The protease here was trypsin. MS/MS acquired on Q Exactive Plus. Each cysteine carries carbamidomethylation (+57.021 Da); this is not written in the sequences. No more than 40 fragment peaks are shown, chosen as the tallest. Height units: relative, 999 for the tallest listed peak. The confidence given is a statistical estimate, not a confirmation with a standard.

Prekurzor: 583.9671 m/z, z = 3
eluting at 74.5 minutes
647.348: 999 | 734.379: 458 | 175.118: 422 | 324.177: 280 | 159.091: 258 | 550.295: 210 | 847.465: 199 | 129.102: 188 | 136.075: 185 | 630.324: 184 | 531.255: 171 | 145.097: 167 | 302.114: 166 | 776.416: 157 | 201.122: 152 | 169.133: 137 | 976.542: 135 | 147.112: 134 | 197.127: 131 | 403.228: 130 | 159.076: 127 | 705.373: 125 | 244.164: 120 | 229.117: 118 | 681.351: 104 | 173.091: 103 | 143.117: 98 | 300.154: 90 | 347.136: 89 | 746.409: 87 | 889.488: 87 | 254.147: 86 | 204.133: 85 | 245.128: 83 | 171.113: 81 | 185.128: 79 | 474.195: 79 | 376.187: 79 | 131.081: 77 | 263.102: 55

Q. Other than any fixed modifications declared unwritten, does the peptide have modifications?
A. No, there is none to report.

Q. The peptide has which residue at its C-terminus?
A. That is arginine (R).

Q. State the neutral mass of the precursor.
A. Take the m/z, subtract 1.00728, multiply what remains by 3, and you get 1748.879 Da.

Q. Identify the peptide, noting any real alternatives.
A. ATWDLTSQISPFLDR [very high, 99%]

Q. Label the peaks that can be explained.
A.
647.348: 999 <y5> | 734.379: 458 <y6> | 175.118: 422 <y1> | 324.177: 280 <y5++> | 159.091: 258 <immonium W> | 550.295: 210 <y4> | 847.465: 199 <y7> | 129.102: 188 <n/a> | 136.075: 185 <n/a> | 630.324: 184 <y5-NH3> | 531.255: 171 <n/a> | 145.097: 167 <a2> | 302.114: 166 <internal WD> | 776.416: 157 <n/a> | 201.122: 152 <internal IS> | 169.133: 137 <n/a> | 976.542: 135 <n/a> | 147.112: 134 <n/a> | 197.127: 131 <n/a> | 403.228: 130 <y3> | 159.076: 127 <n/a> | 705.373: 125 <n/a> | 244.164: 120 <n/a> | 229.117: 118 <internal DL> | 681.351: 104 <n/a> | 173.091: 103 <b2> | 143.117: 98 <n/a> | 300.154: 90 <n/a> | 347.136: 89 <n/a> | 746.409: 87 <n/a> | 889.488: 87 <n/a> | 254.147: 86 <n/a> | 204.133: 85 <n/a> | 245.128: 83 <internal PF> | 171.113: 81 <n/a> | 185.128: 79 <n/a> | 474.195: 79 <b4> | 376.187: 79 <internal FLD> | 131.081: 77 <n/a> | 263.102: 55 <n/a>

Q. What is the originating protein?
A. Eukaryotic translation initiation factor 3 subunit E N-terminal domain-containing protein (PTTT1_LOCUS39589, A0A8J9TBR6), residues 10 to 24.